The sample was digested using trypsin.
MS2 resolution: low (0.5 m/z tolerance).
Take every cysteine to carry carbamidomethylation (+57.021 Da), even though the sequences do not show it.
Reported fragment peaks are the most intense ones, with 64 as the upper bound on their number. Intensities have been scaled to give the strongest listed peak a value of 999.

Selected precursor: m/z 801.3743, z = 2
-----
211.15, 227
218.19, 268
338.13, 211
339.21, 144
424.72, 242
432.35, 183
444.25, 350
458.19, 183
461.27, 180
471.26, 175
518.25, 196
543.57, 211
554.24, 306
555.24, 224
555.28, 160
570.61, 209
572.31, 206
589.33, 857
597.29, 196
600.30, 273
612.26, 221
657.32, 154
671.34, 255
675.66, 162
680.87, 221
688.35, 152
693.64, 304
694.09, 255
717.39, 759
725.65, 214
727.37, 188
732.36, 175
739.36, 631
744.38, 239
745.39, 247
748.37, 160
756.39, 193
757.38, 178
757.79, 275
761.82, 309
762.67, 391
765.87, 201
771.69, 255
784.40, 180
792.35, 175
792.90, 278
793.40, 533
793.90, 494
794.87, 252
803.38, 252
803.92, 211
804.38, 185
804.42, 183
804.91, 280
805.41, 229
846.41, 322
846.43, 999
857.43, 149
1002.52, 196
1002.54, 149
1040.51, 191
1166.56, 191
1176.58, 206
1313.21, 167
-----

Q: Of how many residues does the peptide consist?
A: Length: 14 residues.

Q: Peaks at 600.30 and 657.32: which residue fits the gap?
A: A difference of 57.02 is observed; it matches glycine (G), residue mass 57.02.

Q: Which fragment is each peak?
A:
y2 +AK 218.19
y4 +DQ 461.27
y5 +Q 589.33
y6 +Q 717.39
y7 +E 846.43
y9 +GV 1002.52
y13^2+ 744.38
b4 471.26
b5 +E 600.30
b6 +G 657.32
b7 +V 756.39
y4-NH3 444.25
b2-NH3 211.15
b7-NH3 739.36
a8 857.43
a5 or y5-NH3 572.31
parent-H2O^2+ 792.35

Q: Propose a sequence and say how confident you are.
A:
* NLENEGVEQQDQAK, firm

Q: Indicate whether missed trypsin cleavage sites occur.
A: None were missed.

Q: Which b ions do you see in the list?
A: b4, b5, b6 and b7.